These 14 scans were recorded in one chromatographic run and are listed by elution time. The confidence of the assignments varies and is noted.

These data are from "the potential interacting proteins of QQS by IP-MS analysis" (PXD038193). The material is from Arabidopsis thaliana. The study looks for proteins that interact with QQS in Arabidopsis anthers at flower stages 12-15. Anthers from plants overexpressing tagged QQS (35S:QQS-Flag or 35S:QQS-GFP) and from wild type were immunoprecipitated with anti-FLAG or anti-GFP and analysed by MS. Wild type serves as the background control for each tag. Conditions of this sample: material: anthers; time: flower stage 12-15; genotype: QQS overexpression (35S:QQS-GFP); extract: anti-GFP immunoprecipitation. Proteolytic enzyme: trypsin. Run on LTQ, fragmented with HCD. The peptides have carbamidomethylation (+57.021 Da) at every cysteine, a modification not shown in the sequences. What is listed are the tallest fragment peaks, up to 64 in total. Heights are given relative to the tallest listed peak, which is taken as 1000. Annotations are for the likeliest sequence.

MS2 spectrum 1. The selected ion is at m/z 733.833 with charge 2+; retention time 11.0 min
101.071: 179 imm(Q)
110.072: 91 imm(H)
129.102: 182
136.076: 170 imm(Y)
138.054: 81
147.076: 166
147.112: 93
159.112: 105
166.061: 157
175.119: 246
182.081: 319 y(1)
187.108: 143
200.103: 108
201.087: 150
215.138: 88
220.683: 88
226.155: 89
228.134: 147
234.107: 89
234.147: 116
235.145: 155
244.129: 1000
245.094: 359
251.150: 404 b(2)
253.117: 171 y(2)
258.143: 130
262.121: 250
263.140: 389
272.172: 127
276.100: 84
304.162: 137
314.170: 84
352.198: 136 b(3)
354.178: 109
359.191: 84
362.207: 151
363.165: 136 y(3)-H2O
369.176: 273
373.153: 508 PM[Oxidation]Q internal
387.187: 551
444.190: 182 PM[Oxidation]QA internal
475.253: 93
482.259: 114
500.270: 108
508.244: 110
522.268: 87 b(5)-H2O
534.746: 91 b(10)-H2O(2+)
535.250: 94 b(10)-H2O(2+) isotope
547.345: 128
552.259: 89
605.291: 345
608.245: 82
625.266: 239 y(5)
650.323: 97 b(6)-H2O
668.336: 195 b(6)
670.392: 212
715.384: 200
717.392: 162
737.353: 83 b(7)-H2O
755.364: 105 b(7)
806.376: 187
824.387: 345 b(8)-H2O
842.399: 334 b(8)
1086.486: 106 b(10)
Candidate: IHTTSQSSPM[Oxidation]QAY
Match probability: 0.99

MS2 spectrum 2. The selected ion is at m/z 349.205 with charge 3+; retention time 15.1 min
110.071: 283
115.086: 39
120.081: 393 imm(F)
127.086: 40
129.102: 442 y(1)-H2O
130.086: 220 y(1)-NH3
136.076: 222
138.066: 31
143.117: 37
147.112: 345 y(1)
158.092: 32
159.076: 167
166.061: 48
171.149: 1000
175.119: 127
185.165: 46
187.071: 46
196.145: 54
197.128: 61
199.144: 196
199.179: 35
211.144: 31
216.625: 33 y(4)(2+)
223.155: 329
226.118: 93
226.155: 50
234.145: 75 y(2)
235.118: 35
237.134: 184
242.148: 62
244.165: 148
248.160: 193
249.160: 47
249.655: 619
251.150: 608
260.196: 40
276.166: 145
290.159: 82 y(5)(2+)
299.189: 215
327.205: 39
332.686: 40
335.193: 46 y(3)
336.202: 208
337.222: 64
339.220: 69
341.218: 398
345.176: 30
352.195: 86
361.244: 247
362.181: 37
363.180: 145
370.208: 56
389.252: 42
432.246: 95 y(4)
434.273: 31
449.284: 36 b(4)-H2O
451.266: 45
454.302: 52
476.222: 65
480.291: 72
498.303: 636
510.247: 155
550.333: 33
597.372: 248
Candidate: LKPQFPTSK
Match probability: 0.70

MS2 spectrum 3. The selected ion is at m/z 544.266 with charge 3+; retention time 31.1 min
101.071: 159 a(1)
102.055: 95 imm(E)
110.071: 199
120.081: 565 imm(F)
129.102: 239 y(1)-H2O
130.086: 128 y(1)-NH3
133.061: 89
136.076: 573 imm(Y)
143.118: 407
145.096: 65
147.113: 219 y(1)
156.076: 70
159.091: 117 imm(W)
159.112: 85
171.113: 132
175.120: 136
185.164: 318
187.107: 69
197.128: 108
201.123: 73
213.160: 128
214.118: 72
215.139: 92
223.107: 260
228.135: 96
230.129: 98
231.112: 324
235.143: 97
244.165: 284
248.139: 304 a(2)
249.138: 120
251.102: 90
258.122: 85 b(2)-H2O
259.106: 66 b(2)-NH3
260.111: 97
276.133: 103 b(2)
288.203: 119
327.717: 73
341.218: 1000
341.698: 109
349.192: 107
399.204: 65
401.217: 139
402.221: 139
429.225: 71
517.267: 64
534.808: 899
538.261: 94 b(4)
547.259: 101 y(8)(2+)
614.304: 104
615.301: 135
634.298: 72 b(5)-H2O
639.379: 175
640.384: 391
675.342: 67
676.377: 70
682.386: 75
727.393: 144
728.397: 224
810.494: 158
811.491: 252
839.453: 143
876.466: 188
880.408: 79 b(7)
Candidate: QFYVNVEKEEW[Dioxidation]K
Match probability: 0.30

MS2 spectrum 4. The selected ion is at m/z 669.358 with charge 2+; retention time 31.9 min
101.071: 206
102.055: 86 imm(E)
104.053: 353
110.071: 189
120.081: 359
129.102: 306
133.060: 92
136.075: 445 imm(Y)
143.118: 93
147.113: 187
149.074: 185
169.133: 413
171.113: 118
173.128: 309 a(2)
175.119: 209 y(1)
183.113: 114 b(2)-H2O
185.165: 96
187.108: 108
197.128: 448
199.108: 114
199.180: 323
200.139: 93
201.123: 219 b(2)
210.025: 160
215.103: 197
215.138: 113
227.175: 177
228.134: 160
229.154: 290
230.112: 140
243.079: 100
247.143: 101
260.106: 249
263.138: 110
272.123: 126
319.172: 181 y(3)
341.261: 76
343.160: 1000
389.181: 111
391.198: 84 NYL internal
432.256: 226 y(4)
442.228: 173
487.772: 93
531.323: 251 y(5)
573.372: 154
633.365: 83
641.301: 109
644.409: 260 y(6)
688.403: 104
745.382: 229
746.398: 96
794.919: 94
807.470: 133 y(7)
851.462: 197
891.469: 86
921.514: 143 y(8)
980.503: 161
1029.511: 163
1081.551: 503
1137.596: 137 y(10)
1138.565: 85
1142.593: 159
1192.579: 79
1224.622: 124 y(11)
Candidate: ISSENYLVISGR
Match probability: 0.99

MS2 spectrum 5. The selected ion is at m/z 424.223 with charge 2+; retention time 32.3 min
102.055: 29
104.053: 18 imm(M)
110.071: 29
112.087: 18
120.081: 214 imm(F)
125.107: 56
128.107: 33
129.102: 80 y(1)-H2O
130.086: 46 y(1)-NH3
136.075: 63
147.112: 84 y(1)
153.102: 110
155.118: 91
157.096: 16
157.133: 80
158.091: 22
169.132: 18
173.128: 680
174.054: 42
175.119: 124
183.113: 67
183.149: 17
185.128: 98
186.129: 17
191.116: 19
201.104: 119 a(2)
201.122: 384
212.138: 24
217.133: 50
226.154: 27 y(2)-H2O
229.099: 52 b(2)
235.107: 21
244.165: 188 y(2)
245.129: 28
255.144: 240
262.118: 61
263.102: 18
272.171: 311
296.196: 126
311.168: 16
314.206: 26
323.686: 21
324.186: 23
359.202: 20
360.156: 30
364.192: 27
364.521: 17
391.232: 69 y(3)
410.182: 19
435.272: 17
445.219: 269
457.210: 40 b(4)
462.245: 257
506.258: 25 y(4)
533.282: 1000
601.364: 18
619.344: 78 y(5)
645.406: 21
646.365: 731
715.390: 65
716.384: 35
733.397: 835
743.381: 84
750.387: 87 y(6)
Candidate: PMIDFPK
Match probability: 0.90

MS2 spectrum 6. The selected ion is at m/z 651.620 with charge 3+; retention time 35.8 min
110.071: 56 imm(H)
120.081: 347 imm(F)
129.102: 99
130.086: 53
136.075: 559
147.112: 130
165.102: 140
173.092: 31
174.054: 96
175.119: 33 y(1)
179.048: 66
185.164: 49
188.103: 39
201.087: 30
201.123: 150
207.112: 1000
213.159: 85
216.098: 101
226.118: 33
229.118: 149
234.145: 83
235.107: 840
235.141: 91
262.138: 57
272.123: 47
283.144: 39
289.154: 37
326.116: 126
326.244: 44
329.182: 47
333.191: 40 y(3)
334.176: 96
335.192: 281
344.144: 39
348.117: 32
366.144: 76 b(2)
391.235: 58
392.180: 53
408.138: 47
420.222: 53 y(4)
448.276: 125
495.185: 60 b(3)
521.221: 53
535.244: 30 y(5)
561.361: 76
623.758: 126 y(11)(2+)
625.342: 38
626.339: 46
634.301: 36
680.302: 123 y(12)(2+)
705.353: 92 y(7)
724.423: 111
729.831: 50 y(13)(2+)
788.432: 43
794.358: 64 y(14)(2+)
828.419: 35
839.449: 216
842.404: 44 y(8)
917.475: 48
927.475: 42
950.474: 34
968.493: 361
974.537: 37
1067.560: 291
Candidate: FW[Dioxidation]EVICDEHGIDSTGR
Match probability: 0.75

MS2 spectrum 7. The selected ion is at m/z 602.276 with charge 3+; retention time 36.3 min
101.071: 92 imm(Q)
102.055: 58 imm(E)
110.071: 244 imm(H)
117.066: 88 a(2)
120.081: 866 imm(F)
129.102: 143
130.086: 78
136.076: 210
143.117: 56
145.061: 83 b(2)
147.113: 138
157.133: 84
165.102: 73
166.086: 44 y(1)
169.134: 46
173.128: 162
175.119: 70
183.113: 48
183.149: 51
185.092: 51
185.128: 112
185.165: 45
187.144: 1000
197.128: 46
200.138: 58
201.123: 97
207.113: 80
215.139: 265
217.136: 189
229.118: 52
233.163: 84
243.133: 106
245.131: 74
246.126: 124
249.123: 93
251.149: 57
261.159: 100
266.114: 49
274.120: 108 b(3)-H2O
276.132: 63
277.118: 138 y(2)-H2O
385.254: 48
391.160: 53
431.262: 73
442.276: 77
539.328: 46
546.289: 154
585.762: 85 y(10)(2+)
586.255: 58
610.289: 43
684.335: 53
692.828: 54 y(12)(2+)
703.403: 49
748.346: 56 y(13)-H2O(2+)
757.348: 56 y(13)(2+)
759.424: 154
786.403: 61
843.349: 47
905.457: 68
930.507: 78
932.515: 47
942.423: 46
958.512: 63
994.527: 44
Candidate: GSFETIHIQDSTGHEF
Match probability: 0.85

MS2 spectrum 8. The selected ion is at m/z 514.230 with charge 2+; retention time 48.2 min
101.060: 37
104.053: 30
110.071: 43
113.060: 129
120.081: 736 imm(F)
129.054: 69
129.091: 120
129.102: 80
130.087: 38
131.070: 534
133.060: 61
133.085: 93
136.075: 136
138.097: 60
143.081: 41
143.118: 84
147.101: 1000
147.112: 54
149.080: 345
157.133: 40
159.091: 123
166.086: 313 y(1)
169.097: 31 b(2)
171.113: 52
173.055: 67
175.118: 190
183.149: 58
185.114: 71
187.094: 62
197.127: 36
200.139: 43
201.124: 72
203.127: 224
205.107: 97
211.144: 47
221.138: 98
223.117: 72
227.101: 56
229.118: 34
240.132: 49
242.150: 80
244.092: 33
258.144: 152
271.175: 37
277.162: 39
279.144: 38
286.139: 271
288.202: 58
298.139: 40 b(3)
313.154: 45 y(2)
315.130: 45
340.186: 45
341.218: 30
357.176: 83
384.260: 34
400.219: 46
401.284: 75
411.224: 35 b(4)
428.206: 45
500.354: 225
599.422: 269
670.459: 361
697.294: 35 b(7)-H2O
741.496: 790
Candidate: APELCGSFF
Match probability: 0.70

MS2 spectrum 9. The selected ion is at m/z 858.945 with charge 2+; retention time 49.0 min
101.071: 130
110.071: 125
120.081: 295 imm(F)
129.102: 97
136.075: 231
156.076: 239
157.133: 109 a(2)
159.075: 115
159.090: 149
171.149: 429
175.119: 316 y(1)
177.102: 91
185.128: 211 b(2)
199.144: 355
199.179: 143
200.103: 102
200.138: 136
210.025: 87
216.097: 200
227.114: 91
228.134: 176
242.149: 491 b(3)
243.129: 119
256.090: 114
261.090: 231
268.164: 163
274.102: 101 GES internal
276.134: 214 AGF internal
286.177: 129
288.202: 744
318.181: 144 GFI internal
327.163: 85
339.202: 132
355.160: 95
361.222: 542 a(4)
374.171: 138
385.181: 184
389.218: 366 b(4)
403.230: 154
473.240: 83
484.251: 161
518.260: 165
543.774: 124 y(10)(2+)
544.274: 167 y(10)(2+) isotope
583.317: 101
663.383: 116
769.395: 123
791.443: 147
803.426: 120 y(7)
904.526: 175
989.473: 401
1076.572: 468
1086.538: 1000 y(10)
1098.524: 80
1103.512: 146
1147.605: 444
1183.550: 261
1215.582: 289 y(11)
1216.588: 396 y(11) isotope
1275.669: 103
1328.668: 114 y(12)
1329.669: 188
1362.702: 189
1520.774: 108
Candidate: LAGFIEPGESLEEAVR
Match probability: 0.99

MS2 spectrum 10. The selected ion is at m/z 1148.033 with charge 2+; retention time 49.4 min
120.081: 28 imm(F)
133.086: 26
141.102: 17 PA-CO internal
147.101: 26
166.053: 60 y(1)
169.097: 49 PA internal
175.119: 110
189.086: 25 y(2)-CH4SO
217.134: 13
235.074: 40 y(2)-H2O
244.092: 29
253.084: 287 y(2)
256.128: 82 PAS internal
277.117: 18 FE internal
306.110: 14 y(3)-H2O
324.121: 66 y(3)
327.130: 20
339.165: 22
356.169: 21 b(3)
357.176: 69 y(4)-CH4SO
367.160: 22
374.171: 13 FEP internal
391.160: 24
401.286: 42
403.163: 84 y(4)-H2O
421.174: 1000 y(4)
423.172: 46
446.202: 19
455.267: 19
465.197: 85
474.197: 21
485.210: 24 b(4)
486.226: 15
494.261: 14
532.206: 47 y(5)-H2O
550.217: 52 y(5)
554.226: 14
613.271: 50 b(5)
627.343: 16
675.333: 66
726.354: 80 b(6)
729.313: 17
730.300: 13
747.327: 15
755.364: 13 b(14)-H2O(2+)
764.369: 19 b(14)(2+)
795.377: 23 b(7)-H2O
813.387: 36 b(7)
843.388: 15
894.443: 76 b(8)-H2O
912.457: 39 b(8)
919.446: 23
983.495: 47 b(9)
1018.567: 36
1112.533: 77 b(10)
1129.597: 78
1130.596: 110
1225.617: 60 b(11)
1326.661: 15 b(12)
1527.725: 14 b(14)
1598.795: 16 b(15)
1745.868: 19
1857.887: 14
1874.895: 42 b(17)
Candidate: AFHEQLSVAEITNSAFEPASM[Oxidation]
Match probability: 0.99

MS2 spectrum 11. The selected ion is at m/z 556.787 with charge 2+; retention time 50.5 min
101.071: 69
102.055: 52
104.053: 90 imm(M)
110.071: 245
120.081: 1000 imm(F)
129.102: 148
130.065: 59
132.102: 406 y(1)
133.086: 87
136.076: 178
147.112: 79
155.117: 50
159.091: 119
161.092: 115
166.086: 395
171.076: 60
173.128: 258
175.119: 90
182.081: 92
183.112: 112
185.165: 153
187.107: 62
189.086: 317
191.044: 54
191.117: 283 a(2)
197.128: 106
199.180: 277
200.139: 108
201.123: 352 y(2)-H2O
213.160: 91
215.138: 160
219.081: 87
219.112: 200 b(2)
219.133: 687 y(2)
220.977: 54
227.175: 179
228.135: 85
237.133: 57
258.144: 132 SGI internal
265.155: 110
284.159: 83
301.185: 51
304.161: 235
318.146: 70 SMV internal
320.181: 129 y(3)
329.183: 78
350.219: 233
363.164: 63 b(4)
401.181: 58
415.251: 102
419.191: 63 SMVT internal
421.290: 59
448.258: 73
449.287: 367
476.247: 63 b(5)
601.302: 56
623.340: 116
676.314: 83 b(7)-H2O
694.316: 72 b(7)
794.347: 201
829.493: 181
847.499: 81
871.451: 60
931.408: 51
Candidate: FASGISMVTSL
Match probability: 0.99

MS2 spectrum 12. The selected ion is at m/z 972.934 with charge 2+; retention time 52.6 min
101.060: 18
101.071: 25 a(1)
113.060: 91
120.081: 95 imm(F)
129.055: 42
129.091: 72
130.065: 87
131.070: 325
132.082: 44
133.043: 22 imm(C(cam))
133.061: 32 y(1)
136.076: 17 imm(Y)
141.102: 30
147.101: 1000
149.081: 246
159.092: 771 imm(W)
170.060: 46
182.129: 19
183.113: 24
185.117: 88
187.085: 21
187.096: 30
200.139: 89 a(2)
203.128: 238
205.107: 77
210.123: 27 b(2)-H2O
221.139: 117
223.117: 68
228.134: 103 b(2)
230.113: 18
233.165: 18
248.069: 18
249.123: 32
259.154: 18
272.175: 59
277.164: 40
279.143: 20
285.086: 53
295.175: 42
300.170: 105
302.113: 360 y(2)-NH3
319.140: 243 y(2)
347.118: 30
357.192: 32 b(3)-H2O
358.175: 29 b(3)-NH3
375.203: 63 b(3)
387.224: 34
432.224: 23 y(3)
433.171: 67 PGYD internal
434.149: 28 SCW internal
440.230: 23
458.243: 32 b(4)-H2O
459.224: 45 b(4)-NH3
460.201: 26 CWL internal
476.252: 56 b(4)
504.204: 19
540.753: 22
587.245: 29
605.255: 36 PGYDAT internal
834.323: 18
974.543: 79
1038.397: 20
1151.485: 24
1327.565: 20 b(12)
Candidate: QVFTPGYDATSCWLWN
Match probability: 0.90

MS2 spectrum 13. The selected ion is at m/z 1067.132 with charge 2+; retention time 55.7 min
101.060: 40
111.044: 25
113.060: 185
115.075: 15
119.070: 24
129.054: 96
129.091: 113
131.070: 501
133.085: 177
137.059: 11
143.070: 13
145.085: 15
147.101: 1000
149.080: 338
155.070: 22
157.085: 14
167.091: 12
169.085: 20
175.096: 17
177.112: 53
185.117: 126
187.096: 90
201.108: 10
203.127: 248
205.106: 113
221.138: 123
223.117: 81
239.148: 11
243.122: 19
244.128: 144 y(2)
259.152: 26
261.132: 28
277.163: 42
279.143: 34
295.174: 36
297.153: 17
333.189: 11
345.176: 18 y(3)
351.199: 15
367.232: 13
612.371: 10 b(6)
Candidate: TVVAQIAPTLAPSILVTLTPQ
Match probability: 0.30

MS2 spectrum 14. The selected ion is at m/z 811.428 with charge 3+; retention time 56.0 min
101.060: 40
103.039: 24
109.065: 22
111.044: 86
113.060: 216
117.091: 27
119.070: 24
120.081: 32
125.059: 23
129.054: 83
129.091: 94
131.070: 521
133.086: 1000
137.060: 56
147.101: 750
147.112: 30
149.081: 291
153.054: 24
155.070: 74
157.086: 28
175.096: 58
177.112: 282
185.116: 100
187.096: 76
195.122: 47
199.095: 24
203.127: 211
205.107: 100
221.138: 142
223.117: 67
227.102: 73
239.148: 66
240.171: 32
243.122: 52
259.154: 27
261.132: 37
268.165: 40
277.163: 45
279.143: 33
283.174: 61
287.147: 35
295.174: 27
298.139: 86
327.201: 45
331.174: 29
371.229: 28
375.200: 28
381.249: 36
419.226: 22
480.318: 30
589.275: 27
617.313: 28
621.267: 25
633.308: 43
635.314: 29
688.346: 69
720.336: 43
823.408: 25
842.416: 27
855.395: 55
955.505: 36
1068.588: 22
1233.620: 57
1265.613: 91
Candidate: unassigned